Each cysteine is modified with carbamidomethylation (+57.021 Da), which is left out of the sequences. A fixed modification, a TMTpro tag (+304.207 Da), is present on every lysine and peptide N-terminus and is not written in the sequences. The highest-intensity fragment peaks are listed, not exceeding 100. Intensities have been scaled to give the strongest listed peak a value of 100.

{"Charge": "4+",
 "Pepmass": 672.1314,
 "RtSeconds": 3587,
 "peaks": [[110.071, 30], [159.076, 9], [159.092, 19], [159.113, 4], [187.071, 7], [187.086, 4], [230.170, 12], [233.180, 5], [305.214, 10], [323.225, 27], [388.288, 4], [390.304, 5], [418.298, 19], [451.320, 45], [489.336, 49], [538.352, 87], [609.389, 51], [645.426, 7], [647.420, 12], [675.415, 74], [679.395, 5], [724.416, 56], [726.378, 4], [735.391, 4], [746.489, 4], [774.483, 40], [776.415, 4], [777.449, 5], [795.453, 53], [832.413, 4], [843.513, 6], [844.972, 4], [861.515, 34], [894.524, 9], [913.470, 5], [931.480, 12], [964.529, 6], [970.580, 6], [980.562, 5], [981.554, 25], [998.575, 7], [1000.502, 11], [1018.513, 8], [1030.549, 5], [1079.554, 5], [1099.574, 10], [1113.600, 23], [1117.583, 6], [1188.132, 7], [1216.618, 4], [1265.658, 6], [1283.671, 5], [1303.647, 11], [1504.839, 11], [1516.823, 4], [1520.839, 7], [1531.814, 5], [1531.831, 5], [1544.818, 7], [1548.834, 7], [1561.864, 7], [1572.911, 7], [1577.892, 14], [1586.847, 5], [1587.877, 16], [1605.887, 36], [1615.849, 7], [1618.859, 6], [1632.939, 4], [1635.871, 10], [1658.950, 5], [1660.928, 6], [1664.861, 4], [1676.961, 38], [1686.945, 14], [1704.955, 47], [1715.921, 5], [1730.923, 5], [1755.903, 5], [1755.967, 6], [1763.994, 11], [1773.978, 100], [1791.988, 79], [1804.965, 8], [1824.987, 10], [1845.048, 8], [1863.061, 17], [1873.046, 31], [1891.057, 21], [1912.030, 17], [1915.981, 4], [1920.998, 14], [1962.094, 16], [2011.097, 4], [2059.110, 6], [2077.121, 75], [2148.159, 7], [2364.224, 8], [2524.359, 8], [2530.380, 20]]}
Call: none found
Precursor neutral mass: 2684.496 Da

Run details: Sampled organism(s): Rattus norvegicus. The protein sample was treated with trypsin for digestion. MS instrument: Q Exactive HF.